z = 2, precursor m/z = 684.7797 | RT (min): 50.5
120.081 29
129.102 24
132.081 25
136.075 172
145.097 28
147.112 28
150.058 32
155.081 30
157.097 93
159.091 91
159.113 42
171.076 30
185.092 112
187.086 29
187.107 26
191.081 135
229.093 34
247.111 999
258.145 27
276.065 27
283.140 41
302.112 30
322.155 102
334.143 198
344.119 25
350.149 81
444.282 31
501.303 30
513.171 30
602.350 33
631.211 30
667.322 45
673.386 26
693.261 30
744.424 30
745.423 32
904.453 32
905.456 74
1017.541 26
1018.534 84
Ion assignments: 136.075 -> immonium Y | 150.058 -> y1 | 157.097 -> internal SP-28 | 159.091 -> immonium W | 185.092 -> internal SP | 229.093 -> internal NN | 247.111 -> y2 | 258.145 -> internal GIS | 302.112 -> b2 | 334.143 -> y3 | 344.119 -> internal DNN | 513.171 -> b4-17 | 693.261 -> b5
Suggested sequence: WDNNYGDGISPM
Confidence: probable, 85%
Molecular formula: C59H81N15O21S; Calculated mass: 1367.5452 Da; Mass error: -0.3 ppm; Explained intensity: 62%; Bond coverage: 5 of 11; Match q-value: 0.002; Protein: Protein-glutamine gamma-glutamyltransferase 2 (Tgm2, P21981); Protein positions: 241-252; Precursor neutral mass: 1367.545 Da

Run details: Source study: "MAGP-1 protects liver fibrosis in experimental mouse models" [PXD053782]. The sample is from Mus musculus. Recorded for this sample: material: liver extracellular matrix scaffold; genotype: wild type (Mfap2+/+ littermate); treatment: carbon tetrachloride (CCl4) injection; time: 8 weeks of CCl4; extract: decellularized insoluble matrix, in-solution digest. Digestion protease: trypsin. Tandem mass spectra were obtained on LTQ Orbitrap Elite by means of HCD fragmentation.